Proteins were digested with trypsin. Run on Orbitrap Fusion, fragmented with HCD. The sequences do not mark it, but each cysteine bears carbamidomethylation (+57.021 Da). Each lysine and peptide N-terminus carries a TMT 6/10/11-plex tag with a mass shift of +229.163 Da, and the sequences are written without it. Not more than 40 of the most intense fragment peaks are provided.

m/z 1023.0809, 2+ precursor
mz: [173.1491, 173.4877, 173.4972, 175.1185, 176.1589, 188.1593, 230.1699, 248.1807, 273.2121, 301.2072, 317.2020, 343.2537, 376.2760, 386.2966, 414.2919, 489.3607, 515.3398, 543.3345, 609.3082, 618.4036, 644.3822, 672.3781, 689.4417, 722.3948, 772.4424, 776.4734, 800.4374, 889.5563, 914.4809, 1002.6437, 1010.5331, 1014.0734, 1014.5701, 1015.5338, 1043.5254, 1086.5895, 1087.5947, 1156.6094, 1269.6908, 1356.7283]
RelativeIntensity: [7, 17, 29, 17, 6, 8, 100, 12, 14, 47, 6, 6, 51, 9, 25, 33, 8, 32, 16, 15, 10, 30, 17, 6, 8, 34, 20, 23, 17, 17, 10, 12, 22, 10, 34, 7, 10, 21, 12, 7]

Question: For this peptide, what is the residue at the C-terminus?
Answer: It is lysine (K).

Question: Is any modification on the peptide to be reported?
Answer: No modifications to list.

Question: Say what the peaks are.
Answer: {"y1 +K": 376.28, "y2 +L": 489.36, "y3 +E": 618.40, "y4 +A": 689.44, "y5 +S": 776.47, "y6 +L": 889.56, "y7 +L": 1002.64, "b1 +A": 301.21, "b2 +L": 414.29, "b3 +E": 543.33, "b4 +E": 672.38, "b5 +Q": 800.44, "b6 +N": 914.48, "b7 +E": 1043.53, "b8 +L": 1156.61, "b9 +L": 1269.69, "b10 +S": 1356.73, "a1": 273.21, "a2": 386.30, "a3": 515.34, "a4": 644.38, "a5": 772.44, "a7": 1015.53, "parent-H2O²⁺": 1014.07, "parent-NH3²⁺": 1014.57, "cleaved tag": 230.17}

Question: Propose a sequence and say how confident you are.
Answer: ALEEQNELLSAELK
Conf.: 99%

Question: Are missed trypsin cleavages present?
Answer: None.

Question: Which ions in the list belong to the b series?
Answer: b1, b2, b3, b4, b5, b6, b7, b8, b9 and b10.

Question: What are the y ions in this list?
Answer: y1, y2, y3, y4, y5, y6 and y7.

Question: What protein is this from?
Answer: Nestin (NES, I3LNY6), residues 150 to 163 (other genes whose proteins hold it: 1).